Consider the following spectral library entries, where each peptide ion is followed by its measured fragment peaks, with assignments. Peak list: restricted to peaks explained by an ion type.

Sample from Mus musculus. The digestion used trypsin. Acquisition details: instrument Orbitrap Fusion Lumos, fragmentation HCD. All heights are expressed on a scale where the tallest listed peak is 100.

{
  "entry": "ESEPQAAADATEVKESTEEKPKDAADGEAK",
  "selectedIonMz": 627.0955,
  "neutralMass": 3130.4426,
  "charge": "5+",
  "peak_list": {"199.07": [31, "b2-H2O"],"218.15": [50, "y2"],"297.16": [28, "int PQA"],"328.12": [30, "b3-H2O"],"404.22": [48, "y4"],"501.25": [79, "y10++"],"519.24": [27, "y5"],"553.23": [21, "b5-H2O"],"558.07": [41, "y27^5"],"558.27": [39, "y27^5 isotope"],"565.29": [23, "y11++"],"571.23": [25, "b5"],"590.28": [20, "y6"],"611.64": [33, "y17+++"],"624.26": [22, "b6-H2O"],"629.82": [22, "y12++"],"642.28": [39, "b6"],"644.66": [32, "y18+++"],"661.31": [23, "y7"],"745.03": [44, "y21+++"],"745.37": [100, "y21+++ isotope"],"776.34": [32, "y8"],"783.38": [53, "y22+++"],"783.71": [95, "y22+++ isotope"],"788.39": [32, "y15++"],"807.05": [87, "y23+++"],"824.40": [23, "b23+++"],"830.73": [44, "y24+++"],"852.91": [41, "y16++"],"916.95": [40, "y17++"],"1001.49": [61, "y10"]}
}
Probability correct: 99%

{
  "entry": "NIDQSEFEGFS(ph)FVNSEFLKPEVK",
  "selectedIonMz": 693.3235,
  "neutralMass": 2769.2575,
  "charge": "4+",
  "peak_list": {"187.07": [9, "int EG"],"200.14": [96, "a2"],"227.10": [10, "int PE"],"228.13": [31, "b2"],"244.09": [21, "int DQ"],"246.18": [42, "y2"],"249.12": [17, "int EF-CO"],"277.12": [22, "int EF"],"313.11": [17, "int DQS-H2O"],"326.17": [12, "int PEV"],"331.13": [15, "int DQS"],"334.14": [9, "int FEG"],"343.16": [16, "b3"],"454.26": [11, "y4-H2O"],"471.22": [14, "b4"],"472.28": [100, "y4"],"478.19": [9, "int NSEF"],"558.25": [12, "b5"],"595.83": [44, "y10++"],"600.37": [30, "y5"],"645.36": [46, "y11++"],"669.29": [17, "b6-H2O"],"687.30": [18, "b6"],"713.46": [20, "y6"],"718.90": [17, "y12++"],"753.41": [62, "y13-H3PO4++"],"802.39": [11, "y13++"],"826.93": [13, "y14-H3PO4++"],"834.37": [12, "b7"],"855.45": [37, "y15-H3PO4++"],"860.52": [22, "y7"],"904.44": [11, "y15++"],"919.97": [13, "y16-H3PO4++"],"989.57": [14, "y8"],"993.50": [16, "y17-H3PO4++"],"1076.59": [25, "y9"],"1173.62": [9, "y10-NH3"],"1190.64": [48, "y10"],"1289.70": [11, "y11"]}
}
Probability correct: 99%